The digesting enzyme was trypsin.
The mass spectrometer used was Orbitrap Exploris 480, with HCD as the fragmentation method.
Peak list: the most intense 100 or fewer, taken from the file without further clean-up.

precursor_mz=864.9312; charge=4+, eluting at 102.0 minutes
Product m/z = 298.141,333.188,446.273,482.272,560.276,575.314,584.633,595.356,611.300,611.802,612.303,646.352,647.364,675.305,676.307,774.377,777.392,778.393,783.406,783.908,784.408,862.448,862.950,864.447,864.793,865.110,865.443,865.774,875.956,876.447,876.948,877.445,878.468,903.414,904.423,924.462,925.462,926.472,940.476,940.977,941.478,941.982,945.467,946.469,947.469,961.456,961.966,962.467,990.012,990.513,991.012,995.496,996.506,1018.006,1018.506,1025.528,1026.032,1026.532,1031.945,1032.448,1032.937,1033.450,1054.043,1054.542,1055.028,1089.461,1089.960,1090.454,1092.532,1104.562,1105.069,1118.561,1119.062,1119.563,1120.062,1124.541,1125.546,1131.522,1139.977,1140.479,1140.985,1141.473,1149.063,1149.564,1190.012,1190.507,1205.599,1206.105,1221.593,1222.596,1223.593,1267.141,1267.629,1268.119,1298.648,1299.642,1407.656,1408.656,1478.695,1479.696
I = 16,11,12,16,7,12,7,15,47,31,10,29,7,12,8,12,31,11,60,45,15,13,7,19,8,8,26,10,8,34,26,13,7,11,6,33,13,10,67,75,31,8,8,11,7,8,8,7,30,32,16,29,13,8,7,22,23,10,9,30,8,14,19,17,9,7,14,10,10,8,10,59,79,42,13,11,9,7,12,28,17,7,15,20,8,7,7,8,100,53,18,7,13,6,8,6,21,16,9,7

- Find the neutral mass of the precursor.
  3455.696 Da, where the mass equals 4 times (m/z − 1.00728).

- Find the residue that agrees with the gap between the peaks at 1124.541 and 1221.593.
  The separation is 97.052, consistent with proline (P) at residue mass 97.053.

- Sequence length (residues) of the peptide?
  Residues: 32.

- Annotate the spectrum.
  333.188 y3 +GTR | 446.273 y4 +L | 575.314 y5 +E | 646.352 y6 +A | 777.392 y7 +M | 924.462 y8 +F | 995.496 y9 +A | 1124.541 y10 +E | 1221.593 y11 +P | 611.300 y11++ | 1407.656 y13 +GE | 1478.695 y14 +A | 482.272 b4 | 595.356 b5 +L | 878.468 b8 +PGE | 1298.648 b12 | 783.406 b15++ +GPL | 876.447 b16++ +W | 584.633 b16+++ | 940.476 b17++ +Q | 990.012 b18++ +V | 1025.528 b19++ +A | 1054.043 b20++ +G | 1118.561 b21++ +E | 298.141 int(PEA) | 611.802 y11++ iso1 | 612.303 y11++ iso2 | 778.393 y7 iso1 | 783.908 b15++ iso1 | 784.408 b15++ iso2 | 876.948 b16++ iso1 | 877.445 b16++ iso2 | 925.462 y8 iso1 | 926.472 y8 iso2 | 940.977 b17++ iso1 | 941.478 b17++ iso2 | 941.982 b17++ iso3 | 990.513 b18++ iso1 | 991.012 b18++ iso2 | 996.506 y9 iso1 | 1026.032 b19++ iso1 | 1026.532 b19++ iso2 | 1054.542 b20++ iso1 | 1119.062 b21++ iso1 | 1119.563 b21++ iso2 | 1120.062 b21++ iso3 | 1125.546 y10 iso1 | 1222.596 y11 iso1 | 1223.593 y11 iso2 | 1299.642 b12 iso1 | 1408.656 y13 iso1 | 1479.696 y14 iso1

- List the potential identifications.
    RLPDLPGEGPEHGPLWQVAGEPEAFMAELGTR (prob. 99%)

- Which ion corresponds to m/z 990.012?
  You are looking at b18++ at m/z 990.012, which corresponds to the first 18 residues (RLPDLPGEGPEHGPLWQV), charge 2+.

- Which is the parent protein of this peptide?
  Riboflavin biosynthesis protein RibD (Pden_1561, A1B2B7), residues 218 to 249.